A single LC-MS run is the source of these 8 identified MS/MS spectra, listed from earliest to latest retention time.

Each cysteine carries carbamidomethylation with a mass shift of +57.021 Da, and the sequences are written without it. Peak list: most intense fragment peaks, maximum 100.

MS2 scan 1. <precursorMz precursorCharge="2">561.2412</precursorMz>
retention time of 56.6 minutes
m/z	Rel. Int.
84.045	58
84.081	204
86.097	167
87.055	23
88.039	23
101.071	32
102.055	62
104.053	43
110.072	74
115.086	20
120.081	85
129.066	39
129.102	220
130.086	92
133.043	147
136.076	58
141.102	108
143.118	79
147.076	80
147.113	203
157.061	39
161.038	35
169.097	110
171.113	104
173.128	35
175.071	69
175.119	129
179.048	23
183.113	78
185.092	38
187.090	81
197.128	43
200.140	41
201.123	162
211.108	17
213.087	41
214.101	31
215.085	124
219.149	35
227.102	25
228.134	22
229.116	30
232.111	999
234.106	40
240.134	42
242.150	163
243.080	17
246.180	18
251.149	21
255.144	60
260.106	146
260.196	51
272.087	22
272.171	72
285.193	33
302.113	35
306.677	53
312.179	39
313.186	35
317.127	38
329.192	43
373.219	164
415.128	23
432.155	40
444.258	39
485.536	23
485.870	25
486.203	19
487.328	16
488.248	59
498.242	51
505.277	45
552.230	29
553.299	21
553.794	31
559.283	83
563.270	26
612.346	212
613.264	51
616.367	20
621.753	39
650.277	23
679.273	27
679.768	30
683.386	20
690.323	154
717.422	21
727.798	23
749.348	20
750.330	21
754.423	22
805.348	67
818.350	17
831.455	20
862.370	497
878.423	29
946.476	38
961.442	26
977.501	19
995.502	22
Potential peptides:
#1 CVGDMADTPR - 0.99
Mods: only the fixed ones
Chemical formula: C43H72N14O17S2
Theoretical neutral mass: 1120.4641 Da
Cleavages seen: 9 of 9
Measured neutral mass: 1120.468 Da
Assignments: 88.039 imm(D), 104.053 imm(M), 133.043 a_1, 175.119 y_1, 232.111 a_2, 255.144 y_2-NH3, 260.106 b_2, 272.171 y_2, 317.127 b_3, 373.219 y_3, 432.155 b_4, 488.248 y_4, 552.230 precursor-H2O 2+, 559.283 y_5, 690.323 y_6, 805.348 y_7, 862.370 y_8, 961.442 y_9

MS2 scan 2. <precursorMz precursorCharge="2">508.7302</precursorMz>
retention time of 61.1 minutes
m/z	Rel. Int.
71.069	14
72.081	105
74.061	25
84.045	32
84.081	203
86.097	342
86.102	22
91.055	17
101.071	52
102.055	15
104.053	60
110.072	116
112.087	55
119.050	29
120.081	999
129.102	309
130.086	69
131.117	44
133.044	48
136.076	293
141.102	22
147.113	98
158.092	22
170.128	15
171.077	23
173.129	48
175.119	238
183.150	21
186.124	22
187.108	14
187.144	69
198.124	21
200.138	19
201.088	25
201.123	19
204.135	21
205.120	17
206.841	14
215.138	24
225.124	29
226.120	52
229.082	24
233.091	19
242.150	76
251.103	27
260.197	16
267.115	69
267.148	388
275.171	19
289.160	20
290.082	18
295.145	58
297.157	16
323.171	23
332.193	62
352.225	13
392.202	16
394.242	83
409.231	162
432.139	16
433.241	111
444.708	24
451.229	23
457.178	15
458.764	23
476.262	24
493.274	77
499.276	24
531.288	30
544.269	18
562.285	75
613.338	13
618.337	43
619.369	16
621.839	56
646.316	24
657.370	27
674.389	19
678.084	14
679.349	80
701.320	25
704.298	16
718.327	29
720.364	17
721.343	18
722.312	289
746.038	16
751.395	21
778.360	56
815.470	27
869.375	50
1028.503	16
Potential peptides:
#1 FFCETGAGK - 0.99
Mods: only the fixed ones
Chemical formula: C45H65N11O14S
Theoretical neutral mass: 1015.4433 Da
Cleavages seen: 8 of 8
Measured neutral mass: 1015.446 Da
Assignments: 74.061 imm(T), 84.045 imm(E-H2O), 84.081 imm(K-NH3), 102.055 imm(E), 120.081 imm(F), 129.102 y_1-H2O, 130.086 y_1-NH3, 133.044 imm(C(cam)), 147.113 y_1, 186.124 y_2-H2O, 187.108 y_2-NH3, 204.135 y_2, 267.148 a_2, 275.171 y_3, 295.145 b_2, 332.193 y_4, 433.241 y_5, 544.269 y_6-H2O, 562.285 y_6, 704.298 y_7-H2O, 722.312 y_7, 869.375 y_8

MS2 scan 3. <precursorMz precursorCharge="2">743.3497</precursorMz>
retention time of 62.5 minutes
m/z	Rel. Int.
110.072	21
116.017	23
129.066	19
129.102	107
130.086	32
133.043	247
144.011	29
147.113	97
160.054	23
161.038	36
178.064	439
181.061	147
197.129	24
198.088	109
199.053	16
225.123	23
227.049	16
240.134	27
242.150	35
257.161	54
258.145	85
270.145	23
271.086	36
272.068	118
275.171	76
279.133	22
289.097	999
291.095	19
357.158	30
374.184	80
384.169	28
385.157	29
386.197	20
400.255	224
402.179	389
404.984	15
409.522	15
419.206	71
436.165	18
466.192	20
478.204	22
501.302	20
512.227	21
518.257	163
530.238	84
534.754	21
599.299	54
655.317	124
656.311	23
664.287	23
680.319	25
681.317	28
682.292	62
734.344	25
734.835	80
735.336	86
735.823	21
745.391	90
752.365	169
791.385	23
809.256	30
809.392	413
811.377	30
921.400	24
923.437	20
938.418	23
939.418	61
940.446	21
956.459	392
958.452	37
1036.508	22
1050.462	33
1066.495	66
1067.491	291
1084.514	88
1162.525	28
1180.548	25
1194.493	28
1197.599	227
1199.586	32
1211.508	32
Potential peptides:
#1 CQIQFGPHNEQK - 0.99
Mods: only the fixed ones
Chemical formula: C63H96N20O20S
Theoretical neutral mass: 1484.6830 Da
Cleavages seen: 9 of 11
Measured neutral mass: 1484.685 Da
Assignments: 110.072 imm(H), 129.102 y_1-H2O, 130.086 y_1-NH3, 133.043 a_1, 147.113 y_1, 242.150 int. QI, 257.161 y_2-H2O, 258.145 y_2-NH3, 271.086 b_2-H2O, 272.068 b_2-NH3, 275.171 y_2, 289.097 b_2, 374.184 a_3, 384.169 b_3-H2O, 385.157 b_3-NH3, 386.197 y_3-H2O, 402.179 b_3, 478.204 int. PHNE, 512.227 b_4-H2O, 518.257 y_4, 530.238 b_4, 599.299 y_10 2+, 655.317 y_5, 734.835 precursor-NH3 2+, 735.336 y_6-NH3, 752.365 y_6, 791.385 y_7-H2O, 809.392 y_7, 939.418 y_8-NH3, 956.459 y_8, 1066.495 y_9-H2O, 1067.491 y_9-NH3, 1084.514 y_9, 1194.493 b_10-NH3, 1197.599 y_10, 1211.508 b_10

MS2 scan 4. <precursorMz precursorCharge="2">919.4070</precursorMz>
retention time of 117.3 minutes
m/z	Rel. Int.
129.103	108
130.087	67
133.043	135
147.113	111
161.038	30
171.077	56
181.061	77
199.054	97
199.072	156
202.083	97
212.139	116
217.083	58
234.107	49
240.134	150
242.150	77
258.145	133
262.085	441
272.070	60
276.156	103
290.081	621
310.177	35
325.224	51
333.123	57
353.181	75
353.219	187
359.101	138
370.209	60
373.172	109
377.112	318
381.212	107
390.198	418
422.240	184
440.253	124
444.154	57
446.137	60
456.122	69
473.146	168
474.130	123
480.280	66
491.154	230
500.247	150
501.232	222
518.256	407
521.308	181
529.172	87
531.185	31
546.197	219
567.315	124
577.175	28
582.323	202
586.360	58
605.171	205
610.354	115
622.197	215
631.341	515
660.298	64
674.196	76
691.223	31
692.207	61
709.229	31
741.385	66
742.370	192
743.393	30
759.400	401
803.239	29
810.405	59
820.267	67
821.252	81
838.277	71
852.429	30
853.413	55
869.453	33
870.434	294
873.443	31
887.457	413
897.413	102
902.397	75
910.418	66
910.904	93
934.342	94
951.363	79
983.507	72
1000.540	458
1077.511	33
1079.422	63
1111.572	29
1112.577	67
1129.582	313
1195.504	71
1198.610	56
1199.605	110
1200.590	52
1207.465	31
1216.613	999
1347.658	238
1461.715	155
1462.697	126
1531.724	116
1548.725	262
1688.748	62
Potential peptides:
#1 CESNMSELQQLQNEK - 0.99
Mods: only the fixed ones
Chemical formula: C72H120N22O30S2
Theoretical neutral mass: 1836.7982 Da
Cleavages seen: 13 of 14
Measured neutral mass: 1836.799 Da
Assignments: 129.103 y_1-H2O, 130.087 y_1-NH3, 133.043 a_1, 147.113 y_1, 199.072 int. ES-H2O, 202.083 int. SN, 217.083 int. ES, 242.150 int. LQ, 258.145 y_2-H2O, 262.085 a_2, 272.070 b_2-H2O, 276.156 y_2, 290.081 b_2, 333.123 int. SNM, 359.101 b_3-H2O, 370.209 int. LQQ, 373.172 y_3-NH3, 377.112 b_3, 390.198 y_3, 473.146 b_4-H2O, 474.130 b_4-NH3, 491.154 b_4, 500.247 y_4-H2O, 501.232 y_4-NH3, 518.256 y_4, 605.171 b_5-NH3, 622.197 b_5, 631.341 y_5, 691.223 b_6-H2O, 692.207 b_6-NH3, 709.229 b_6, 741.385 y_6-H2O, 742.370 y_6-NH3, 759.400 y_6, 820.267 b_7-H2O, 821.252 b_7-NH3, 838.277 b_7, 869.453 y_7-H2O, 870.434 y_7-NH3, 887.457 y_7, 951.363 b_8, 983.507 y_8-NH3, 1000.540 y_8, 1079.422 b_9, 1111.572 y_9-H2O, 1129.582 y_9, 1198.610 y_10-H2O, 1207.465 b_10, 1216.613 y_10, 1347.658 y_11, 1461.715 y_12, 1548.725 y_13

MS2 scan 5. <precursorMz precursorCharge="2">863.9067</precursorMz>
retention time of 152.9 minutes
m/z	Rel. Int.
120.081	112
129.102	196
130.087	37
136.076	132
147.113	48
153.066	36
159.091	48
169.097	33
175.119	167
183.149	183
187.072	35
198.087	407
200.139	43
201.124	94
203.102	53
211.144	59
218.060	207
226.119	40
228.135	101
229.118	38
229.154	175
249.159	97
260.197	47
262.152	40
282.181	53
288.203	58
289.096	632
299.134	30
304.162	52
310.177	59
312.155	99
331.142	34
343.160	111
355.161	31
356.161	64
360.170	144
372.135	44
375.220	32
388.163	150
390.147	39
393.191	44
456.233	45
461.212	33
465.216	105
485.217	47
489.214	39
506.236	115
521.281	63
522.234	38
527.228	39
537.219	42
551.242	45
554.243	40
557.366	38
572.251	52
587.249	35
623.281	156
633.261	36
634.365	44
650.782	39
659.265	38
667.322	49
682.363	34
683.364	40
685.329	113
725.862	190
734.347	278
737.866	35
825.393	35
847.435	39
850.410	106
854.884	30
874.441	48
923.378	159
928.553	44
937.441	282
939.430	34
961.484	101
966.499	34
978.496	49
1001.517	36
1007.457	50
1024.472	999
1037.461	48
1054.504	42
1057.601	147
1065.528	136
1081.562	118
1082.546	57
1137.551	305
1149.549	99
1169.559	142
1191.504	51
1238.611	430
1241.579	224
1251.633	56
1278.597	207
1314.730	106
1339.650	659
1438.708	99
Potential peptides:
#1 GCAVTTISSNLTEMSR - 0.99
Mods: only the fixed ones
Chemical formula: C68H119N21O27S2
Theoretical neutral mass: 1725.8026 Da
Cleavages seen: 13 of 15
Measured neutral mass: 1725.799 Da
Assignments: 175.119 y_1, 200.139 int. NL-CO, 201.124 int. VT, 203.102 int. TT, 218.060 b_2, 228.135 int. NL, 262.152 y_2, 289.096 b_3, 331.142 int. CAV, 360.170 a_4, 388.163 b_4, 393.191 y_3, 489.214 b_5, 522.234 y_4, 572.251 b_6-H2O, 623.281 y_5, 685.329 b_7-H2O, 850.410 y_7, 937.441 y_8, 1007.457 y_9-NH3, 1024.472 y_9, 1137.551 y_10, 1238.611 y_11, 1339.650 y_12, 1438.708 y_13

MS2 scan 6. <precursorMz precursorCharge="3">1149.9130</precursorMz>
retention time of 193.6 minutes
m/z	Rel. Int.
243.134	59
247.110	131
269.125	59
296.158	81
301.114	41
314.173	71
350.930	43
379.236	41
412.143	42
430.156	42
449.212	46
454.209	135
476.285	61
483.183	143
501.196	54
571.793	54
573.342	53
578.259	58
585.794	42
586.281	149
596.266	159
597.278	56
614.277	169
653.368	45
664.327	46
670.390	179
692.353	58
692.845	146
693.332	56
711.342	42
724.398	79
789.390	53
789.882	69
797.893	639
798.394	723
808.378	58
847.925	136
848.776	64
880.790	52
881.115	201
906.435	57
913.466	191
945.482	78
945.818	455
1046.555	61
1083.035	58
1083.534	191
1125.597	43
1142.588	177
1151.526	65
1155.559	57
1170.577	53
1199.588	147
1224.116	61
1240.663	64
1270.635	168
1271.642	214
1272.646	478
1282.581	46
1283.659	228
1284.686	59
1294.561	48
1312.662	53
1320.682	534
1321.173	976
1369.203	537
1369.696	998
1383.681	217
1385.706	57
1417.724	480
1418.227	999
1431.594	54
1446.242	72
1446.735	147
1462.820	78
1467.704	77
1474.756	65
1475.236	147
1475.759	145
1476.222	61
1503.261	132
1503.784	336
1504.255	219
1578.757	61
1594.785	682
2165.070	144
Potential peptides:
#1 EALEGGGPPPPPALPTWSVPNGPSPEEVEQQKR - 0.90
Mods: none
Chemical formula: C153H235N41O50
Theoretical neutral mass: 3446.7106 Da
Cleavages seen: 12 of 32
Measured neutral mass: 3446.717 Da
Assignments: 269.125 int. PNG, 296.158 b_3-H2O, 301.114 int. EGGG, 314.173 b_3, 379.236 int. PPAL, 476.285 int. PPPAL, 571.793 y_9 2+, 573.342 int. PPPPAL, 586.281 a_7, 596.266 b_7-H2O, 614.277 b_7, 692.353 y_12 2+, 693.332 b_8-H2O, 711.342 b_8, 789.390 y_14-NH3 2+, 797.893 y_14 2+, 798.394 y_14 2+ isotope, 808.378 b_9, 1083.035 y_19 2+, 1142.588 y_9, 1170.577 b_13, 1283.659 b_14, 1320.682 y_24 2+, 1321.173 y_24 2+ isotope, 1369.203 y_25 2+, 1369.696 y_25 2+ isotope, 1383.681 y_12, 1417.724 y_26 2+, 1418.227 y_26 2+ isotope, 1446.242 y_27 2+, 1446.735 y_27 2+ isotope, 1474.756 y_28 2+, 1503.261 y_29 2+, 1594.785 y_14, 2165.070 y_19

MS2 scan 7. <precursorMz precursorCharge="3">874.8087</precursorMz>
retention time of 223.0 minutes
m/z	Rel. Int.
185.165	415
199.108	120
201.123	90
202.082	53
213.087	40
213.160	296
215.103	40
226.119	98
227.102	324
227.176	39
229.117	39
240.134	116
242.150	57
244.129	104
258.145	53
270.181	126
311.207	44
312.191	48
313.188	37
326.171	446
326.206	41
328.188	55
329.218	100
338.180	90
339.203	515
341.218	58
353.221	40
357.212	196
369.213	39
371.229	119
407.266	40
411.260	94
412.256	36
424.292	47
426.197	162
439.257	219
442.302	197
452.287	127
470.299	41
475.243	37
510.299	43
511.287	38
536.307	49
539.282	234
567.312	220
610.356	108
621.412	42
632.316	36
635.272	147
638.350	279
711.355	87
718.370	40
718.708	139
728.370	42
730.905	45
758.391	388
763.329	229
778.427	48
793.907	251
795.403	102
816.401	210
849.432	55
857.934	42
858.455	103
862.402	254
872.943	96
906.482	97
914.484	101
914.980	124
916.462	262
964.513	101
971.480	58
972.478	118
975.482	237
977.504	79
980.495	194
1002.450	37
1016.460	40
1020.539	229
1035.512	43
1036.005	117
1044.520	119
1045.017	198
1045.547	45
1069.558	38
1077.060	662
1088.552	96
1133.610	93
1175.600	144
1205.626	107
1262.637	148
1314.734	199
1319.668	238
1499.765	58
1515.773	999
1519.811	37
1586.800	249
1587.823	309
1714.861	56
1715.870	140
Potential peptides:
#1 IVGSLPEVLQAPVGSSILVQCHYR - 0.99
Mods: only the fixed ones
Chemical formula: C117H192N32O34S
Theoretical neutral mass: 2621.3999 Da
Cleavages seen: 18 of 23
Measured neutral mass: 2621.404 Da
Assignments: 185.165 a_2, 199.108 int. PE-CO, 201.123 int. SL, 213.160 b_2, 226.119 int. VGS-H2O, 227.102 int. PE, 227.176 int. IL, 229.117 int. EV, 240.134 int. GSL-H2O, 242.150 int. LQ, 244.129 int. VGS, 258.145 int. GSL, 270.181 b_3, 313.188 int. LQA, 326.171 int. PEV, 329.218 a_4, 338.180 y_2, 339.203 b_4-H2O, 341.218 int. VLQ, 357.212 b_4, 412.256 int. VLQA, 439.257 int. LPEV, 442.302 a_5, 452.287 b_5-H2O, 470.299 b_5, 475.243 y_3, 567.312 int. PEVLQ, 635.272 y_4, 638.350 int. PEVLQA, 758.391 y_13 2+, 763.329 y_5, 793.907 y_14 2+, 849.432 y_15-NH3 2+, 857.934 y_15 2+, 862.402 y_6, 914.484 y_16 2+, 914.980 y_16 2+ isotope, 975.482 y_7, 1077.060 y_19 2+, 1088.552 y_8, 1133.610 y_20 2+, 1175.600 y_9, 1205.626 y_22 2+, 1262.637 y_10, 1319.668 y_11, 1515.773 y_13, 1586.800 y_14, 1714.861 y_15

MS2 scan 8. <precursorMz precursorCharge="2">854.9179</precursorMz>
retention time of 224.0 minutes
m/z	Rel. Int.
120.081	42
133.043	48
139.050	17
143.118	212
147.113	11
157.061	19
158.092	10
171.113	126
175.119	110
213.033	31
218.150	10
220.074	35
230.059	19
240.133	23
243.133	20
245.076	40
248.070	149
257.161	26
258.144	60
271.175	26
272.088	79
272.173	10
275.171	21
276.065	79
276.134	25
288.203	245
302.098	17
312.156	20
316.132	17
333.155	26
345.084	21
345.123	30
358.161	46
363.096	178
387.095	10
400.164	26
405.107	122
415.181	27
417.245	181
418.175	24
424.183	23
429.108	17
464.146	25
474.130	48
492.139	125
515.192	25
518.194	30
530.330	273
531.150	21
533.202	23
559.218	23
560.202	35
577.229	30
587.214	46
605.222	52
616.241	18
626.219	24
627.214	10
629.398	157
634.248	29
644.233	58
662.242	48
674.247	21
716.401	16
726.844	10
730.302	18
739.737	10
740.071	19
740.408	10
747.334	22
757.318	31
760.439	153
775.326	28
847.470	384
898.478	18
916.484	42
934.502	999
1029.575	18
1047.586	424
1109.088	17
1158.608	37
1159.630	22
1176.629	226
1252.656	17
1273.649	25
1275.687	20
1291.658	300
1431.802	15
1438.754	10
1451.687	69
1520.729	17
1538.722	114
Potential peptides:
#1 GISCDELSSMVLELR - 0.99
Mods: only the fixed ones
Chemical formula: C70H121N19O26S2
Theoretical neutral mass: 1707.8172 Da
Cleavages seen: 13 of 14
Measured neutral mass: 1707.821 Da
Assignments: 133.043 imm(C(cam)), 143.118 a_2, 158.092 y_1-NH3, 171.113 b_2, 175.119 y_1, 220.074 int. SC-CO, 230.059 int. SC-H2O, 240.133 b_3-H2O, 243.133 int. EL, 245.076 int. DE, 248.070 int. SC, 258.144 b_3, 271.175 y_2-NH3, 276.065 int. CD, 288.203 y_2, 345.084 int. SCD-H2O, 358.161 int. DEL, 363.096 int. SCD, 387.095 int. CDE-H2O, 400.164 b_4-H2O, 405.107 int. CDE, 417.245 y_3, 418.175 b_4, 492.139 int. SCDE, 515.192 b_5-H2O, 518.194 int. CDEL, 530.330 y_4, 533.202 b_5, 629.398 y_5, 634.248 a_6, 644.233 b_6-H2O, 662.242 b_6, 747.334 a_7, 757.318 b_7-H2O, 760.439 y_6, 775.326 b_7, 847.470 y_7, 916.484 y_8-H2O, 934.502 y_8, 1029.575 y_9-H2O, 1047.586 y_9, 1158.608 y_10-H2O, 1176.629 y_10, 1273.649 y_11-H2O, 1291.658 y_11, 1451.687 y_12, 1538.722 y_13

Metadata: Sampled organism(s): Homo sapiens. Recorded for this sample: material: peripheral blood mononuclear cell nuclear extract; treatment: none (nuclear proteome); extract: nuclear extract, FASP digest; method: label-free, UPS2 spike-in. Frag. method: HCD.